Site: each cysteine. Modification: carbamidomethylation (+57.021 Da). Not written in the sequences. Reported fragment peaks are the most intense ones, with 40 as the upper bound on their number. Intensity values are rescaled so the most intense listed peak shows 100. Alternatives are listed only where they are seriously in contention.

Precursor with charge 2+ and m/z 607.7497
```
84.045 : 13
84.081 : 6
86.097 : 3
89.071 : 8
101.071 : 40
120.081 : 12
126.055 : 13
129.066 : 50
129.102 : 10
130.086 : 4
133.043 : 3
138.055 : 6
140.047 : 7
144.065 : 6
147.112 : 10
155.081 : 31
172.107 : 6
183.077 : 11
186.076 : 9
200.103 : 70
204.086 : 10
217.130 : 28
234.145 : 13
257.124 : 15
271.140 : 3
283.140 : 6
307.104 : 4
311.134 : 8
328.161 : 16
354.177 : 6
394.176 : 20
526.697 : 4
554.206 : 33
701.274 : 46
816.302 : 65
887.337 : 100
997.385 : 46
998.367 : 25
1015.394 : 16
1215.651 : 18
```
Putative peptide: AGAQADFCCSK
Confidence in the match: near certain
PTMs: only the fixed ones
Formula: C48H75N15O18S2
Precursor error: -0.6 ppm
Intensity explained: 79%
Backbone bonds with an ion: 9 of 10
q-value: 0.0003
Protein: SRCR domain-containing protein (NEMVEDRAFT_v1g48576, A7T4M7)
Species: Nematostella vectensis
Residues whose order the peaks leave open: A1-G2
Ions assigned:
  84.045 imm(Q-NH3)
  84.081 imm(K-NH3)
  101.071 a2
  120.081 imm(F)
  129.066 b2
  129.102 y1-H2O
  130.086 y1-NH3
  133.043 imm(C(cam))
  147.112 y1
  172.107 a3
  200.103 b3
  234.145 y2
  257.124 GAQ internal
  271.140 AQA internal
  311.134 b4-NH3
  328.161 b4
  394.176 y3
  554.206 y4
  701.274 y5
  816.302 y6
  887.337 y7
  997.385 y8-H2O
  998.367 y8-NH3
  1015.394 y8

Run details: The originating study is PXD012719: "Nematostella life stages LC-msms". The sample material stems from Nematostella vectensis. Digest: trypsin. Data acquired on Q Exactive. Multiply charged fragments may be listed at their singly charged m/z, since the data were charge-deconvoluted.